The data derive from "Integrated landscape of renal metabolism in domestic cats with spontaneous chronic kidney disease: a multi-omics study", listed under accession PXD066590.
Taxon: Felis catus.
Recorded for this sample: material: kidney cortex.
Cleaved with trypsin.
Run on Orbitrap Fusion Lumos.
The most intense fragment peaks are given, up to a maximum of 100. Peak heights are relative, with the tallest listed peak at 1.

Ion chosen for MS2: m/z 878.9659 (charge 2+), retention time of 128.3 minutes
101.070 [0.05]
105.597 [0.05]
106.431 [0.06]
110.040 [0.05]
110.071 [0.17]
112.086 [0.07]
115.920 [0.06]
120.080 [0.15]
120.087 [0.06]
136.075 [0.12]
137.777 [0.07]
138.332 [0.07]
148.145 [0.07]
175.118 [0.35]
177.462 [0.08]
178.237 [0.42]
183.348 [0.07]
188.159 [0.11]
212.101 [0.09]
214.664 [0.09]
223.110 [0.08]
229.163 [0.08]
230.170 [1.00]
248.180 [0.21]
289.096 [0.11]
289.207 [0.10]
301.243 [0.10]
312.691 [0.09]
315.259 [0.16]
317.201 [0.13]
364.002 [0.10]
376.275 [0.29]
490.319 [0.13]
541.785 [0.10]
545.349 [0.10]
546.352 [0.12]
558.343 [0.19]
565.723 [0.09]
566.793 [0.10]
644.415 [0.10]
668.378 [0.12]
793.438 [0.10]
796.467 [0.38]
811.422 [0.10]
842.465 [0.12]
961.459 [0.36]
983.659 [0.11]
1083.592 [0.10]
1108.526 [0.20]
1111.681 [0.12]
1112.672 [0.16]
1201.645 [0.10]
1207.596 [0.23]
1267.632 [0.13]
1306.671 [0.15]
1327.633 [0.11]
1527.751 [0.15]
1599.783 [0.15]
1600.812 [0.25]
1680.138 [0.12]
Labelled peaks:
m/z 230.170: intact tag
m/z 796.467: y(6)
m/z 961.459: b(6)
m/z 175.118: y(1)
m/z 1207.596: b(8)
m/z 1108.526: b(7)
m/z 558.343: b(3)
m/z 120.080: imm F
m/z 1306.671: b(9)
m/z 317.201: b(1)
m/z 136.075: imm Y
m/z 1327.633: y(10)
m/z 289.207: a(1)
m/z 112.086: imm R-NH3
m/z 101.070: imm Q
ID: (tmt)-SLQC(cam)QDFVVYLR
P(correct): 99%
Calculated mass: 1755.9181 Da | Explained intensity: 40% | Backbone bonds with an ion: 8 of 11 | From protein: Integrin subunit alpha 8 (ITGA8, A0ABI7YQZ3) | Location: 576-587 | Residues the ladder does not order: C4-D6, Y10-L11